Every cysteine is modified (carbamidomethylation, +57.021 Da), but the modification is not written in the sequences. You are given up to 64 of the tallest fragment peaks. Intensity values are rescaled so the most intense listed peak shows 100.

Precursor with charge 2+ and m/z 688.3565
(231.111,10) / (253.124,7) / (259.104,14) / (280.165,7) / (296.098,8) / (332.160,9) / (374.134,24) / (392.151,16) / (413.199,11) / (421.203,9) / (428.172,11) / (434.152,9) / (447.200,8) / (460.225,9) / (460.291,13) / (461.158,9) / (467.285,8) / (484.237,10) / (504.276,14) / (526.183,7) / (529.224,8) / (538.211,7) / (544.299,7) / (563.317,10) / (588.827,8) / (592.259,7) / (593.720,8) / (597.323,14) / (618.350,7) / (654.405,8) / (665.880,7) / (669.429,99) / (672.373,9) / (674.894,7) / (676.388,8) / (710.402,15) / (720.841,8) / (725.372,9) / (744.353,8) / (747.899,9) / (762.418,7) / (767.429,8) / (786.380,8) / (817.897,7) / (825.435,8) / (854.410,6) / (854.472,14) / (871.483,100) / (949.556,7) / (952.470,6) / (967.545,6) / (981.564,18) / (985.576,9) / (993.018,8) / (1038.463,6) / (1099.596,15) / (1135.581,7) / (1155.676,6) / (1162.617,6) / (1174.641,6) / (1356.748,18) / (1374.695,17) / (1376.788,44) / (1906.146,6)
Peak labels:
669.429 → y6
871.483 → y8 +SD
1099.596 → y10 +DL
592.259 → b5
767.429 → y7-NH3
967.545 → y9-NH3
259.104 → b2-H2O
374.134 → b3-H2O
413.199 → internal-LSDP
Sequence: EFDLSDPLALQK, probability 90%
Chemical formula: C62H98N14O21
Matched intensity: 35%
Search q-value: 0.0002
Measured neutral mass: 1374.698 Da
Order not fixed by the main ion series: E1-F2, D3-L4, P7-K12

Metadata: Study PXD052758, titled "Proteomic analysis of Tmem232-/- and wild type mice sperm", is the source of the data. Sampled organism(s): Mus musculus. The sample: material: sperm from caudal epididymis; time: 8 weeks old; multiplexed genotypes: Tmem232 knockout and wild type. Protein cleavage by trypsin. Instrument used: timsTOF Pro. Fragments with a clear isotope pattern were recalculated as singly charged ions.